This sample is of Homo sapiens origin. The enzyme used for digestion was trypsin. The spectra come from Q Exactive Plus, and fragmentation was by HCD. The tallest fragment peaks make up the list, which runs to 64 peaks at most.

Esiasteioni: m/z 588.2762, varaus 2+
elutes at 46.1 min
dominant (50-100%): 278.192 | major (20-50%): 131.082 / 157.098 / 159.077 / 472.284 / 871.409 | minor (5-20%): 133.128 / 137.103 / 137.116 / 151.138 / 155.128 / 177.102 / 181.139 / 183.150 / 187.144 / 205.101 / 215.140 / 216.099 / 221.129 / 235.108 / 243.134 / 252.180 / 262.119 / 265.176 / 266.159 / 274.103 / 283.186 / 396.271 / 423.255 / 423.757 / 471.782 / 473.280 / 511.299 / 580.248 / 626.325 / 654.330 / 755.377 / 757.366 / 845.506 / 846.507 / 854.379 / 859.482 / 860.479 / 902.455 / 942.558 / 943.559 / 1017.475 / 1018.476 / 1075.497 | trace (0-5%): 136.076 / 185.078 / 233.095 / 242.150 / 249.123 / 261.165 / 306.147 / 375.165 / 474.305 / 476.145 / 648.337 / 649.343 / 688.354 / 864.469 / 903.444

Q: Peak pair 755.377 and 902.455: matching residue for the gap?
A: It works out to 147.078, which fits phenylalanine (F) (residue mass 147.068).

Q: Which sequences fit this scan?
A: SADFTNFDPR[+6.0201] (confidence 99%)

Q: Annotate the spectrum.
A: 278.192 y2, 131.082 a2, 159.077 b2, 274.103 b3, 181.139 y1, 755.377 y6, 1017.475 y8, 654.330 y5, 902.455 y7, 261.165 y2-NH3

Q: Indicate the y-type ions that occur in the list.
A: y1, y2, y5, y6, y7 and y8.

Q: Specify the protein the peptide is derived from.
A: Carbonic anhydrase 2 (CA2, P00918), residues 172 to 181.

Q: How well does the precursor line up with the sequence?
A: The theoretical value, m/z 588.2748, yields a relative error of +2.4 ppm.

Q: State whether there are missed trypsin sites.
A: No missed sites.